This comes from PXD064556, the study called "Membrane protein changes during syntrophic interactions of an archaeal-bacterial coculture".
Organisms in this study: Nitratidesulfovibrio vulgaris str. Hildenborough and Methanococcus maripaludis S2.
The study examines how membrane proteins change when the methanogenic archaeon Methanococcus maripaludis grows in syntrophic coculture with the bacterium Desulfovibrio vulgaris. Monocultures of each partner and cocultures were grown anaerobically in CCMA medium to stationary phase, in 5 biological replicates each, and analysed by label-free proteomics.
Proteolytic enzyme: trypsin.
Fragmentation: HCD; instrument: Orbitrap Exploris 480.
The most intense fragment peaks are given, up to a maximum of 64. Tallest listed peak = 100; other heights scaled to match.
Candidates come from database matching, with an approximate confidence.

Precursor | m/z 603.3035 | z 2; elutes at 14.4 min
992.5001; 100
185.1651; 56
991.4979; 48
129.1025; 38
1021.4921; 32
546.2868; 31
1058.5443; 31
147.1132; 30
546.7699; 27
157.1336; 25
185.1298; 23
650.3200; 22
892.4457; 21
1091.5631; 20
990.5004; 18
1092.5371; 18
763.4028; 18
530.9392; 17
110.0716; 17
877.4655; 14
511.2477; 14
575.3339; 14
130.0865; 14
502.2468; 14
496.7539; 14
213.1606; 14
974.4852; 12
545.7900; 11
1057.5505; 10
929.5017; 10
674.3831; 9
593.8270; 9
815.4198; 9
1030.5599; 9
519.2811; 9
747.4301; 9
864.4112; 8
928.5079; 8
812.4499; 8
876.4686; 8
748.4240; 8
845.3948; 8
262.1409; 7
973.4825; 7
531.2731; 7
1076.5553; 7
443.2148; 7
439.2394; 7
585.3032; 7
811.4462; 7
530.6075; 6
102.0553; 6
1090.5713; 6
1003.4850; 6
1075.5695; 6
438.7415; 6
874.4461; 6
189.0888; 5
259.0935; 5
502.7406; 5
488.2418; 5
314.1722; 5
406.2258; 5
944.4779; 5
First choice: LAEEIMKEDK, 90%
Theoretical neutral mass: 1204.6009 Da
Bond coverage: 8 of 9
From protein: Glutamate N-acetyltransferase (argJ, P62065)
Order taken from the database: K7-E8
Marked peaks: 102.0553 immonium E; 129.1025 y1-H2O; 130.0865 y1-NH3; 147.1132 y1; 157.1336 a2; 185.1298 b2; 262.1409 y2; 314.1722 b3; 443.2148 b4; 502.2468 y4-NH3; 502.7406 y8-NH3 2+; 511.2477 y8 2+; 519.2811 y4; 546.7699 y9 2+; 650.3200 y5; 763.4028 y6; 874.4461 y7-H2O; 892.4457 y7; 944.4779 b8; 1003.4850 y8-H2O; 1021.4921 y8; 1092.5371 y9